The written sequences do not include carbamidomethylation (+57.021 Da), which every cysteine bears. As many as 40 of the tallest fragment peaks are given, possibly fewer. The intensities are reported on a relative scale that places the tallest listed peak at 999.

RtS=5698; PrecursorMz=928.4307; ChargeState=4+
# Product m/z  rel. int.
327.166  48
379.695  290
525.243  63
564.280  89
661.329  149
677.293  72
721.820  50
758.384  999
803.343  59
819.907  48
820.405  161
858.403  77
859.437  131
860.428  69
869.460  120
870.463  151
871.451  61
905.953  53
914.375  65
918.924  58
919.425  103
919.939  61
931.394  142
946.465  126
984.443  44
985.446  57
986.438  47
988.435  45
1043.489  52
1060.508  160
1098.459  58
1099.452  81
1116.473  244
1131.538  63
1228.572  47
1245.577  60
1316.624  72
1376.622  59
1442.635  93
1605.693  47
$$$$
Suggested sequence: GQPGNAYDGAGQPSAAYLSM(ox)SQGAVANANSTPPPYER
How sure: very likely, 90%
Could also be: none
Chemical formula: C157H236N46O57S | Explained intensity: 71% | Backbone bonds with an ion: 15 of 36 | Protein: RNA-binding protein 14 (RBM14, Q96PK6) | Residues: 542-578 | Protein's organism: Homo sapiens
Marked peaks:
758.384 y6
379.695 y6 2+
1116.473 b12
1060.508 y9
661.329 y5
931.394 b10
859.437 y7
946.465 y8
1442.635 b16
564.280 y4
1099.452 b12-NH3
1316.624 y12
914.375 b10-NH3
525.243 b6
1131.538 y10
1245.577 y11
803.343 b8
1098.459 b12-H2O
1043.489 y9-NH3
327.166 int. PSAA
1228.572 y11-NH3
1605.693 b17
988.435 y19-NH3 2+

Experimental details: The sample is from Homo sapiens. Conditions of this sample: strain: HEK293T; material: cells. Digestion of the proteins employed trypsin. Ions fragmented via HCD.